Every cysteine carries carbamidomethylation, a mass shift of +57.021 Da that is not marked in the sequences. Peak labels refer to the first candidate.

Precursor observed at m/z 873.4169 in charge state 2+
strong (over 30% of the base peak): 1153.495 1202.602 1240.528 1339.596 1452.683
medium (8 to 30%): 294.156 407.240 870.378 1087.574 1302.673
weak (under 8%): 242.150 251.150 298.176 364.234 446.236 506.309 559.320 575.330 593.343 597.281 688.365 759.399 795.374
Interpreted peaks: 1240.53 -> y11, 1339.60 -> y12, 1153.50 -> y10, 1452.68 -> y13, 870.38 -> y7, 294.16 -> b2, 407.24 -> b3, 506.31 -> b4, 795.37 -> y14 2+, 251.15 -> int. HL, 597.28 -> y4, 575.33 -> b5-H2O, 593.34 -> b5
Proposed peptide: [+43.0058]-LHLVSPADSGEYVCR
Est. probability: 80%
Neutral mass: 1744.819 Da

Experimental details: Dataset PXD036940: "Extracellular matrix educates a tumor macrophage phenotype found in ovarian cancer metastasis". Organism(s): Homo sapiens. Recorded for this sample: clinical group: ovarian cancer metastasis; extract: ECM enrichment, urea solubilization, trypsin digest. The digesting enzyme was trypsin. MS instrument: Q Exactive.